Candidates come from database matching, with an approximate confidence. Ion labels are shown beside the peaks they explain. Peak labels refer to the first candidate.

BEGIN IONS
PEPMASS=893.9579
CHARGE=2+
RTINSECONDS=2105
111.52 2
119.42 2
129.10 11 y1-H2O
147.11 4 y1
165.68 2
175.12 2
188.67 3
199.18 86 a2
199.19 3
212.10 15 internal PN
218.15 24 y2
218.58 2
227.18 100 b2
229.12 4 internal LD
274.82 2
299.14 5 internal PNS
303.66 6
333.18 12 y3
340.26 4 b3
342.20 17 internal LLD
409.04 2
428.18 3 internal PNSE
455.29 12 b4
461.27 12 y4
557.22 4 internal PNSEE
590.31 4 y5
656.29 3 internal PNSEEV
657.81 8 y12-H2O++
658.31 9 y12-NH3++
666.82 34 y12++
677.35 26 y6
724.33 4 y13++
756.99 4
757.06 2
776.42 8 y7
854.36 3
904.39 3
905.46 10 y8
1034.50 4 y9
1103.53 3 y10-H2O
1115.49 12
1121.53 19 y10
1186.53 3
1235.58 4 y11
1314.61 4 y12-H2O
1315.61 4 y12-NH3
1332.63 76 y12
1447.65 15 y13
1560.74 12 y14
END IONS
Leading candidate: ILLDPNSEEVSEKDAK (very strong)
Modified residues: none
Elemental formula: C76H127N19O30
Cleavages seen: 14 of 15
Species: Homo sapiens
Measured neutral mass: 1785.901 Da

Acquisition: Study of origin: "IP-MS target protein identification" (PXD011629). Antibody cross-linked to CNBr-activated Sepharose 4B, pull-down from membrane or nuclear extracts; target band excised from Coomassie-stained SDS-PAGE, in-gel digested; LC-MS/MS on Q Exactive or LTQ Orbitrap Velos. Conditions of this sample: material: SDS-PAGE gel band of immunoprecipitate; treatment: immunoprecipitation with monoclonal antibody; extract: antibody pull-down, in-gel digest. For digestion, trypsin was used. Fragmented using HCD.